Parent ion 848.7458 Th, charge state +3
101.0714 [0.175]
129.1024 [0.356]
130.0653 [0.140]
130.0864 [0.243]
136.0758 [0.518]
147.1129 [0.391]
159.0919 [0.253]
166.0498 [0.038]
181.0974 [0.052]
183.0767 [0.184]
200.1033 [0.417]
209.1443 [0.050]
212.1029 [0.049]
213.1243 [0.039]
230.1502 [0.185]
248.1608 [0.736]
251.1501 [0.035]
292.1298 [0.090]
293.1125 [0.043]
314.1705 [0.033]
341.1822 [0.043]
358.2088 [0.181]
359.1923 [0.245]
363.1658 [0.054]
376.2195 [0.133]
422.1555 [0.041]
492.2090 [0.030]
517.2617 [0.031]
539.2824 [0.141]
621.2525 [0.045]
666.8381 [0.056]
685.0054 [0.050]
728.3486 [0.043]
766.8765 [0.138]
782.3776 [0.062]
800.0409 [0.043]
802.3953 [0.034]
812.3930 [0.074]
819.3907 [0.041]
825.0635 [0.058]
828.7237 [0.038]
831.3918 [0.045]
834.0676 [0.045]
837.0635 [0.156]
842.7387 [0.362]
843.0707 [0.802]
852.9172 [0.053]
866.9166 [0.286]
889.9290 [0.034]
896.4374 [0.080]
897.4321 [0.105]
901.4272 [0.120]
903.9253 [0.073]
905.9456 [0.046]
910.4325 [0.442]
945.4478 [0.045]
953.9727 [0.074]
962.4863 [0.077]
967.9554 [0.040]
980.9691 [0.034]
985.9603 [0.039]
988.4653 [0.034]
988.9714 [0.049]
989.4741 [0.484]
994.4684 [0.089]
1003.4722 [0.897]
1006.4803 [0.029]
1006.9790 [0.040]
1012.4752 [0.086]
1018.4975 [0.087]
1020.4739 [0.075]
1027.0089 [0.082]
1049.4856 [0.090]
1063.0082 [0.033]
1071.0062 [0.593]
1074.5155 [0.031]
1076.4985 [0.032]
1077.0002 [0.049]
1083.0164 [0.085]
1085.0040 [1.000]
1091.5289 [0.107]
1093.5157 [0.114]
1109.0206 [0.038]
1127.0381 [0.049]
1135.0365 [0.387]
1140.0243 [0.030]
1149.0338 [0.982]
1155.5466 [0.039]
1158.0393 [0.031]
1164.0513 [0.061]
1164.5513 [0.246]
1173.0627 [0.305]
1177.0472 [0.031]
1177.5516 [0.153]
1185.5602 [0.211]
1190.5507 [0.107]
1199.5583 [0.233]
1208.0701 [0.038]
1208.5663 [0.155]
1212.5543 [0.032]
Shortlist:
#1 AQYEEIAQRSRAEAESWYQTK	99%
Chemical formula: C110H166N32O38
Precursor error: +4.5 ppm
Intensity explained: 75%
Peak identities: {"1085.0040": "b18++", "1149.0338": "b19++", "1003.4722": "b17++", "843.0707": "precursor-NH3+++", "248.1608": "y2", "136.0758": "immonium Y", "910.4325": "b16++", "200.1033": "b2", "147.1129": "y1", "842.7387": "precursor-H2O+++", "129.1024": "y1-H2O", "1173.0627": "y19++", "866.9166": "b15++", "159.0919": "immonium W", "1164.5513": "y19-NH3++", "359.1923": "y3-NH3", "130.0864": "y1-NH3", "1199.5583": "b20++", "230.1502": "y2-H2O", "183.0767": "b2-NH3", "358.2088": "y3-H2O", "101.0714": "immonium Q", "539.2824": "y4", "766.8765": "b13++", "376.2195": "y3", "901.4272": "b16-H2O++", "1190.5507": "b20-H2O++", "1091.5289": "y18++", "897.4321": "y15-NH3++", "292.1298": "internal-QY", "994.4684": "y8-H2O", "1018.4975": "y17-NH3++", "1012.4752": "y8", "1083.0164": "y18-NH3++", "1027.0089": "y17++", "962.4863": "y16++", "812.3930": "y6", "953.9727": "y16-NH3++", "782.3776": "y19+++", "1164.0513": "y19-H2O++", "825.0635": "y20+++", "666.8381": "b11++", "363.1658": "b3", "1077.0002": "b18-NH3++ iso1", "905.9456": "y15++", "621.2525": "b5", "293.1125": "internal-YE", "728.3486": "y12++", "422.1555": "internal-YEE", "802.3953": "b14++", "314.1705": "internal-EIA", "1076.4985": "b18-NH3++", "1212.5543": "y10", "492.2090": "b4", "1140.0243": "b19-H2O++"}

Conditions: The sample was sourced from Homo sapiens. The study compares the metaproteome (human and bacterial proteins) of chewing-stimulated saliva from patients with periodontitis, patients with dental caries and orally healthy individuals, with 10 subjects per group. Each saliva sample was analysed once by shotgun proteomics. Conditions of this sample: material: stimulated saliva; extract: LysC and trypsin digest; method: nano-LC C18 reversed phase, Q Exactive HF, top12 DDA HCD. The enzyme used for digestion was trypsin. The data were collected using HCD fragmentation.